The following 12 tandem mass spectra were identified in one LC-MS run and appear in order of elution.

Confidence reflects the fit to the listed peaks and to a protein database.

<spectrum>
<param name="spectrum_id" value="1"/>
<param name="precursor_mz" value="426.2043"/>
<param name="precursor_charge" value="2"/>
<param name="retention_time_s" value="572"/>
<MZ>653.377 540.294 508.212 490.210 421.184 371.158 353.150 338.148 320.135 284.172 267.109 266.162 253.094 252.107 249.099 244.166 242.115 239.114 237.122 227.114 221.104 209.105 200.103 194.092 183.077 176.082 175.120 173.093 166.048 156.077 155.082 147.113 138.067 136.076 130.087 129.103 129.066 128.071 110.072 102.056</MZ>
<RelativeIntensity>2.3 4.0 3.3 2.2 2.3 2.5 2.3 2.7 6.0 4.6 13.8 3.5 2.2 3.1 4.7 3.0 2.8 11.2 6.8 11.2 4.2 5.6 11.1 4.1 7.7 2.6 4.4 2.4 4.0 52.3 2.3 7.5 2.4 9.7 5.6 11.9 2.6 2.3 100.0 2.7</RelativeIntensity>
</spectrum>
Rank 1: HEATSVAH, 0.90
Assigned peaks:
m/z 102.056: Imm-E
m/z 110.072: Imm-H
m/z 138.067: y1-H2O
m/z 155.082: int. AT-H2O
m/z 156.077: y1
m/z 173.093: int. AT
m/z 209.105: y2-H2O
m/z 227.114: y2
m/z 239.114: a2
m/z 249.099: b2-H2O
m/z 267.109: b2
m/z 320.135: b3-H2O
m/z 338.148: b3
m/z 421.184: b4-H2O
m/z 508.212: b5-H2O

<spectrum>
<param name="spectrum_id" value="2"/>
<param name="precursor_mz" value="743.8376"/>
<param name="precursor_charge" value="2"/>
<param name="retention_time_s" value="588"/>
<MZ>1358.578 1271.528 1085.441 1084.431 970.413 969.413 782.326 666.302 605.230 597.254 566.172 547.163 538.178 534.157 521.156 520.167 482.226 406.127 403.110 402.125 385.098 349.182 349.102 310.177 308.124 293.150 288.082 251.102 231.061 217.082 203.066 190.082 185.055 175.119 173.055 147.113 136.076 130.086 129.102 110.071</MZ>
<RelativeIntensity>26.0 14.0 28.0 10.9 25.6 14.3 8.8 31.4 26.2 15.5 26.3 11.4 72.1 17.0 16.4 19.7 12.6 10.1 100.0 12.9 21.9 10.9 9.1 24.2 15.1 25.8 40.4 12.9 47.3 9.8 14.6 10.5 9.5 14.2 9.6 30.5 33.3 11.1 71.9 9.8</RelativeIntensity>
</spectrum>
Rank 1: KSSVDSTDSTESSR at M+1, 0.90
Assigned peaks:
m/z 175.119: y1
m/z 349.182: y3
m/z 666.302: y6
m/z 969.413: y9
m/z 970.413: y9 13C
m/z 1084.431: y10
m/z 1085.441: y10 13C

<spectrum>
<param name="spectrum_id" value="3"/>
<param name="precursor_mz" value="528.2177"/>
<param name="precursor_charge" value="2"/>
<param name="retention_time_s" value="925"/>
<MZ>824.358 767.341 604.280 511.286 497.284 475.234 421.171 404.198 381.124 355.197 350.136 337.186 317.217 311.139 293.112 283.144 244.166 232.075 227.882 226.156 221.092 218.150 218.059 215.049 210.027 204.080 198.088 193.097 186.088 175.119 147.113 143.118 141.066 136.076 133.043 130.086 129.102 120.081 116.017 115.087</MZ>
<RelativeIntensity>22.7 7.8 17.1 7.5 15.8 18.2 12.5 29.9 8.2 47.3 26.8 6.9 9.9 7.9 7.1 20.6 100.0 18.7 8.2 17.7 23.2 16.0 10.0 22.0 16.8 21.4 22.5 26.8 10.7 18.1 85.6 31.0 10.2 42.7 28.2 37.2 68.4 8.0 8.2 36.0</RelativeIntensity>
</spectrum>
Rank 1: AC(cam)GYEAC(cam)PK, 0.99
Assigned peaks:
m/z 129.102: y1-H2O
m/z 130.086: y1-NH3
m/z 133.043: Imm-C(cam)
m/z 136.076: Imm-Y
m/z 147.113: y1
m/z 193.097: int. GY-CO
m/z 204.080: a2
m/z 218.059: int. C(cam)G
m/z 221.092: int. GY
m/z 226.156: y2-H2O
m/z 232.075: b2
m/z 244.166: y2
m/z 293.112: int. YE
m/z 350.136: int. GYE
m/z 381.124: int. C(cam)GY
m/z 404.198: y3
m/z 421.171: int. GYEA
m/z 475.234: y4
m/z 604.280: y5
m/z 767.341: y6
m/z 824.358: y7

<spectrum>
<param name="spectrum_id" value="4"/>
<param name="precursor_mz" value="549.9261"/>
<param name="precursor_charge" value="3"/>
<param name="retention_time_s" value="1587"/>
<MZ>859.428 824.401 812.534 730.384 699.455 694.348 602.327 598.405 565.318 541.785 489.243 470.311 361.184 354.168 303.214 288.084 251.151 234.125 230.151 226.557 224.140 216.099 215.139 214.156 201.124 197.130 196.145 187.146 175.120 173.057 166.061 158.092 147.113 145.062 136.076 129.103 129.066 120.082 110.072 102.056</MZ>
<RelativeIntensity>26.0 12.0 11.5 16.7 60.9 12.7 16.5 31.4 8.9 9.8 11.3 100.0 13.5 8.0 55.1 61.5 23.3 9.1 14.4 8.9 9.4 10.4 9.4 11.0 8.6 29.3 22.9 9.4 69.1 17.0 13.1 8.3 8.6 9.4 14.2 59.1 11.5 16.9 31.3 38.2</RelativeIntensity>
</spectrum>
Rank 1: LHGTEESAEEFDKR, 0.90
Assigned peaks:
m/z 102.056: Imm-E
m/z 110.072: Imm-H
m/z 120.082: Imm-F
m/z 158.092: y1-NH3
m/z 175.120: y1
m/z 251.151: b2
m/z 303.214: y2
m/z 694.348: y5

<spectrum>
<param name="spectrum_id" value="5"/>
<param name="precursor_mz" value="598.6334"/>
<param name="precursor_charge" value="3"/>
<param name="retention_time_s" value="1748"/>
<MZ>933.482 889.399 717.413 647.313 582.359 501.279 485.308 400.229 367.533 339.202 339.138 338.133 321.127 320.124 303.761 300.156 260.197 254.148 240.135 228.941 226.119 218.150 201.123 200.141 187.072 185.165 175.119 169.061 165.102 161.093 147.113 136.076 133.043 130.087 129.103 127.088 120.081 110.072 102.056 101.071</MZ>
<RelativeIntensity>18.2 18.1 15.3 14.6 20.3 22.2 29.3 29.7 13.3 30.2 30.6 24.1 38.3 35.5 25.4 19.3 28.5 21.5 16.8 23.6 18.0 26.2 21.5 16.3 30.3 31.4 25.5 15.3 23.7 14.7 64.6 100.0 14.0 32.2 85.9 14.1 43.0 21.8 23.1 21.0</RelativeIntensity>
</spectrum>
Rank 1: EGIVTSSDASEKEEIAK at M+1, 0.90
Assigned peaks:
m/z 102.056: a1
m/z 129.103: y1-H2O
m/z 130.087: y1-NH3
m/z 147.113: y1
m/z 169.061: b2-H2O
m/z 187.072: b2
m/z 200.141: y2-H2O
m/z 201.123: y2-NH3
m/z 218.150: y2
m/z 300.156: b3
m/z 647.313: y12 2+
m/z 717.413: y6
m/z 933.482: y8

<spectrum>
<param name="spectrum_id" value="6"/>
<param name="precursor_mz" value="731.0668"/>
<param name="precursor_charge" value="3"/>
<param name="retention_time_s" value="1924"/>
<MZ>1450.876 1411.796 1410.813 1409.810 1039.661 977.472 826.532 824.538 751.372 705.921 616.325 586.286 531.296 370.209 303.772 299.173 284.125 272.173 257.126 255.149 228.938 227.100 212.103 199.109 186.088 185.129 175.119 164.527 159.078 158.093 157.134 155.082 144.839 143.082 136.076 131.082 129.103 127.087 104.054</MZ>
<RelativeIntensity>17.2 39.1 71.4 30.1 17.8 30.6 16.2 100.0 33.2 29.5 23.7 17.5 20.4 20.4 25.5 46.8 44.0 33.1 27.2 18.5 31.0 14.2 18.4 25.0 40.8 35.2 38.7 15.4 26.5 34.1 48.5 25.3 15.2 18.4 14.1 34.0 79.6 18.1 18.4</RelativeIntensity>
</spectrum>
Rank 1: AINAAGPGEPSDASKPIITKPR at M+1, 0.90
Assigned peaks:
m/z 157.134: a2
m/z 158.093: y1-NH3
m/z 175.119: y1
m/z 185.129: b2
m/z 212.103: int. GPG
m/z 255.149: y2-NH3
m/z 257.126: int. NAA
m/z 272.173: y2
m/z 284.125: int. PGE
m/z 299.173: b3
m/z 370.209: b4
m/z 586.286: int. PSDASK
m/z 824.538: y7
m/z 1039.661: y9
m/z 1409.810: y13
m/z 1410.813: y13 13C

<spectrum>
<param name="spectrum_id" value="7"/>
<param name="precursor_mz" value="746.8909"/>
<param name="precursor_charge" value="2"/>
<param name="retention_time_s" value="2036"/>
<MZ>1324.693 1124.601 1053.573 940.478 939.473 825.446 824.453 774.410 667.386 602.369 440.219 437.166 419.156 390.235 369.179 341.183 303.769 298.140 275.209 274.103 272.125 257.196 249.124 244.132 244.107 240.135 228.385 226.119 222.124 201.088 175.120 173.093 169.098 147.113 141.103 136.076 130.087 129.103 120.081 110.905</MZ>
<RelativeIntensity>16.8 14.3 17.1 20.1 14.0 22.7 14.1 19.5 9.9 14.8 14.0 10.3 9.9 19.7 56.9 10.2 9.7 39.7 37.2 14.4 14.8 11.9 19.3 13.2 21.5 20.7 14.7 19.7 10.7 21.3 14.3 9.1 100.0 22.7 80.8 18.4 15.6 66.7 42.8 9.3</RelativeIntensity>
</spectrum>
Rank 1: APAEAIDGTYIDKK at M+1, 0.99
Assigned peaks:
m/z 129.103: y1-H2O
m/z 130.087: y1-NH3
m/z 136.076: Imm-Y
m/z 141.103: a2
m/z 147.113: y1
m/z 169.098: b2
m/z 173.093: int. AE-CO
m/z 201.088: int. AE
m/z 222.124: b3-H2O
m/z 240.135: b3
m/z 244.132: int. DK
m/z 257.196: y2-H2O
m/z 272.125: int. AEA
m/z 274.103: int. DGT
m/z 275.209: y2
m/z 298.140: int. PAE
m/z 341.183: a4
m/z 369.179: b4
m/z 390.235: y3
m/z 437.166: int. DGTY
m/z 440.219: b5
m/z 824.453: y7
m/z 939.473: y8
m/z 940.478: y8 13C

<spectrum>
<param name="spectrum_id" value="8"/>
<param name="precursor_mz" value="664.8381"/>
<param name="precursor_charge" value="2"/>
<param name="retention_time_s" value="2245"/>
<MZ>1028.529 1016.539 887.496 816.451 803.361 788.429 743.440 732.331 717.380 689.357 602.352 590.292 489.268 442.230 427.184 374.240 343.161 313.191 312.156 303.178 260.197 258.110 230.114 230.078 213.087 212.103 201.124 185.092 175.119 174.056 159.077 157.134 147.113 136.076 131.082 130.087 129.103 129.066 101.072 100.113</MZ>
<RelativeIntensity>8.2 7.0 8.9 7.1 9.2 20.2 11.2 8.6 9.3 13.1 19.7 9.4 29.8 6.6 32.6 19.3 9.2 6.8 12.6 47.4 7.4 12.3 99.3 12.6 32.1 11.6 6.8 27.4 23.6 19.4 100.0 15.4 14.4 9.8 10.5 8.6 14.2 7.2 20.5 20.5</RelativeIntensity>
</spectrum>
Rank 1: TGAAPDVDIN(deam)NIK, 0.95
Assigned peaks:
m/z 101.072: int. GA-CO
m/z 129.066: int. GA
m/z 129.103: y1-H2O
m/z 130.087: y1-NH3
m/z 131.082: a2
m/z 147.113: y1
m/z 159.077: b2
m/z 185.092: int. PD-CO
m/z 212.103: b3-H2O
m/z 213.087: int. PD
m/z 230.078: int. N(deam)N
m/z 230.114: b3
m/z 260.197: y2
m/z 312.156: int. PDV
m/z 343.161: int. IN(deam)N
m/z 374.240: y3
m/z 427.184: int. PDVD
m/z 489.268: y4
m/z 602.352: y5
m/z 717.380: y6
m/z 816.451: y7
m/z 1028.529: y9

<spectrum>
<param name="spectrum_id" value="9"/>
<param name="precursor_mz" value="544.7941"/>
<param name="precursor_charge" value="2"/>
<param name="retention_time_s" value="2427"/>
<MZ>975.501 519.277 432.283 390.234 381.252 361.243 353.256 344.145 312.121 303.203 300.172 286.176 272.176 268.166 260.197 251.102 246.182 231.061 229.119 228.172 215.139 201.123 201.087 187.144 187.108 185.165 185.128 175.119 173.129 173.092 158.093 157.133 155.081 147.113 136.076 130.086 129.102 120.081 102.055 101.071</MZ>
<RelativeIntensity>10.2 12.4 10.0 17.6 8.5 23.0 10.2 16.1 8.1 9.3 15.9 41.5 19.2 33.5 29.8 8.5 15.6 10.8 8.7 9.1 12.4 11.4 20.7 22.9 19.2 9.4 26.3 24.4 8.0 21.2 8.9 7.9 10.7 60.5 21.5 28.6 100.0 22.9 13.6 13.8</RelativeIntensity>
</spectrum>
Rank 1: IN(deam)DLIESGVK, 0.99
Assigned peaks:
m/z 102.055: Imm-E
m/z 129.102: y1-H2O
m/z 130.086: y1-NH3
m/z 147.113: y1
m/z 201.123: a2
m/z 228.172: y2-H2O
m/z 229.119: b2
m/z 246.182: y2
m/z 286.176: y3-NH3
m/z 303.203: y3
m/z 344.145: b3
m/z 390.234: y4
m/z 519.277: y5
m/z 975.501: y9

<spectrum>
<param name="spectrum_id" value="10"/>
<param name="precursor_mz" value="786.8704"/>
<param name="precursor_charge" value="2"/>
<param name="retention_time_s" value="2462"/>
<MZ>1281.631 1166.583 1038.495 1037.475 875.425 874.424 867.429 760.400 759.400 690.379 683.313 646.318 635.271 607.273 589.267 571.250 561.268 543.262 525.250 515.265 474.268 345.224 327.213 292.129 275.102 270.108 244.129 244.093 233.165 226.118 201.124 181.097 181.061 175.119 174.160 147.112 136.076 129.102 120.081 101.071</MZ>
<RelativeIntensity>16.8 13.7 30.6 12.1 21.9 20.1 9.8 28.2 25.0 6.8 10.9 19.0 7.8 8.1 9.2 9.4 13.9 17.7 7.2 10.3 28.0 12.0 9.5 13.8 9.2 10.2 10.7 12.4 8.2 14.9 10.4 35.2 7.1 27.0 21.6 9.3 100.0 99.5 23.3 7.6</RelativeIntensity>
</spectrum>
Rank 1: YQDKYDIGDELGR at M+1, 0.99
Assigned peaks:
m/z 101.071: Imm-Q
m/z 136.076: Imm-Y
m/z 175.119: y1
m/z 275.102: b2-NH3
m/z 292.129: b2
m/z 327.213: y3-H2O
m/z 345.224: y3
m/z 474.268: y4
m/z 646.318: y6
m/z 759.400: y7
m/z 760.400: y7 13C
m/z 874.424: y8
m/z 875.425: y8 13C

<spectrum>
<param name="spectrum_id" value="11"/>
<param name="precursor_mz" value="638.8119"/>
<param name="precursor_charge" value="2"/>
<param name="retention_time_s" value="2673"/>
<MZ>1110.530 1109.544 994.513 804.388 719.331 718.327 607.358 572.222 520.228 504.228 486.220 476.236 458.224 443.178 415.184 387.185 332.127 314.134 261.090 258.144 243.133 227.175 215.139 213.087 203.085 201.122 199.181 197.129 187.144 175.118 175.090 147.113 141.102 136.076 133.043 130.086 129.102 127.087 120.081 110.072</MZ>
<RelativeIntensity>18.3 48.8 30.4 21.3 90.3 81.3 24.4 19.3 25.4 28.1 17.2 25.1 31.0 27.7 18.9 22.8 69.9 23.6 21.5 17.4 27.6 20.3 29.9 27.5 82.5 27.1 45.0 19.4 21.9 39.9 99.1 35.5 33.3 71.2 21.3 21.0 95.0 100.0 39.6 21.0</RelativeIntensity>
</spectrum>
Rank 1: AMELIPTDEEK at M+1, 0.99
Assigned peaks:
m/z 129.102: y1-H2O
m/z 130.086: y1-NH3
m/z 147.113: y1
m/z 175.090: a2
m/z 203.085: b2
m/z 258.144: y2-H2O
m/z 314.134: int. PTD
m/z 332.127: b3
m/z 387.185: y3-H2O
m/z 443.178: int. PTDE
m/z 520.228: y4
m/z 572.222: int. PTDEE
m/z 718.327: y6
m/z 719.331: y6 13C

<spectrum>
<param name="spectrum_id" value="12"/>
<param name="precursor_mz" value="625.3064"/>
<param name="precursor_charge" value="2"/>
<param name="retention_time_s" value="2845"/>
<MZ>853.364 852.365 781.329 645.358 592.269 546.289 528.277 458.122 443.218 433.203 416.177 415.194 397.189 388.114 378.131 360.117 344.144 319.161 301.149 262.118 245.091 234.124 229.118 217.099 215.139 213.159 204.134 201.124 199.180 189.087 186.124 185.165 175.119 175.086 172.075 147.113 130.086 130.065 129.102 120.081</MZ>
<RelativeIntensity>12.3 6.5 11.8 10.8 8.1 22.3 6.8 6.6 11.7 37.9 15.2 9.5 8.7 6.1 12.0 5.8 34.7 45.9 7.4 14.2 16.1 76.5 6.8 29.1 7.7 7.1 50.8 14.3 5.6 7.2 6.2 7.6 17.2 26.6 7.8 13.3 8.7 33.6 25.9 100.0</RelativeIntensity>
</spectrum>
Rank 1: NFDDLVINN(deam)GK, 0.98
Assigned peaks:
m/z 120.081: Imm-F
m/z 129.102: y1-H2O
m/z 130.086: y1-NH3
m/z 147.113: y1
m/z 185.165: int. LV-CO
m/z 186.124: y2-H2O
m/z 201.124: int. DL-CO
m/z 204.134: y2
m/z 213.159: int. LV
m/z 229.118: int. DL
m/z 234.124: a2
m/z 245.091: b2-NH3
m/z 262.118: b2
m/z 301.149: y3-H2O
m/z 319.161: y3
m/z 344.144: int. DDL
m/z 360.117: b3-NH3
m/z 378.131: int. FDD
m/z 415.194: y4-H2O
m/z 416.177: y4-NH3
m/z 433.203: y4
m/z 546.289: y5
m/z 645.358: y6

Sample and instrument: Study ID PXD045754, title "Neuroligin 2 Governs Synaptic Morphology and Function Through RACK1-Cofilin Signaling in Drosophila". The origin of the sample is Drosophila melanogaster. The study asks how Drosophila Neuroligin 2 (DNlg2) controls F-actin assembly at the neuromuscular junction. Mass spectrometry was used to find DNlg2-interacting proteins. One experiment used GFP-Trap pull-down of EGFP-tagged DNlg2 against a GFP-only control. The other used GST pull-downs of the extracellular and intracellular DNlg2 fragments incubated with adult fly head lysate. Recorded for this sample: extract: affinity pull-down. The proteins had been digested by trypsin. Recorded with HCD fragmentation (instrument: Q Exactive).